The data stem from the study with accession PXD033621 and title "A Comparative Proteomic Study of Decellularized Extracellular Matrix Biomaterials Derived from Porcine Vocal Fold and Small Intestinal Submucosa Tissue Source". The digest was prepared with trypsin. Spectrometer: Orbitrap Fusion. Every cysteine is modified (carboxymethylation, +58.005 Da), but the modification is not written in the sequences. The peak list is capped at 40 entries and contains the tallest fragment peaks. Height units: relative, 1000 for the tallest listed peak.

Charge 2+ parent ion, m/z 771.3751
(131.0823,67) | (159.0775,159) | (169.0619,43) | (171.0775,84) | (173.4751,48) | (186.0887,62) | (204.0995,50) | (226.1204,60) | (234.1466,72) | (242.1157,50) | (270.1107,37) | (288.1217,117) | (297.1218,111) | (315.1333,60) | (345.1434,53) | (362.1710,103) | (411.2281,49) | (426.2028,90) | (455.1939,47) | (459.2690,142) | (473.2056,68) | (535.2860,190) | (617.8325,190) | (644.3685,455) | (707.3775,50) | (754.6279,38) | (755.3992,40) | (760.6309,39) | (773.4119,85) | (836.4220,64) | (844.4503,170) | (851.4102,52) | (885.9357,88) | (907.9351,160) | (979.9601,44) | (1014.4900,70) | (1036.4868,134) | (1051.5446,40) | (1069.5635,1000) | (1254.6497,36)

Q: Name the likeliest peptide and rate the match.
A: SAEGQPQAEPALESK [high, 99%]

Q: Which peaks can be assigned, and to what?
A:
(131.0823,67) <a2> | (159.0775,159) <b2> | (169.0619,43) <?> | (171.0775,84) <?> | (173.4751,48) <?> | (186.0887,62) <internal-GQ> | (204.0995,50) <?> | (226.1204,60) <internal-QP> | (234.1466,72) <y2> | (242.1157,50) <?> | (270.1107,37) <b3-H2O> | (288.1217,117) <b3> | (297.1218,111) <internal-EGQ-H2O> | (315.1333,60) <internal-EGQ> | (345.1434,53) <b4> | (362.1710,103) <?> | (411.2281,49) <internal-EPAL> | (426.2028,90) <internal-PQAE> | (455.1939,47) <b5-H2O> | (459.2690,142) <?> | (473.2056,68) <b5> | (535.2860,190) <y10²⁺> | (617.8325,190) <?> | (644.3685,455) <y6> | (707.3775,50) <?> | (754.6279,38) <?> | (755.3992,40) <y7-H2O> | (760.6309,39) <?> | (773.4119,85) <y7> | (836.4220,64) <?> | (844.4503,170) <y8> | (851.4102,52) <?> | (885.9357,88) <?> | (907.9351,160) <?> | (979.9601,44) <?> | (1014.4900,70) <?> | (1036.4868,134) <?> | (1051.5446,40) <y10-H2O> | (1069.5635,1000) <y10> | (1254.6497,36) <y12>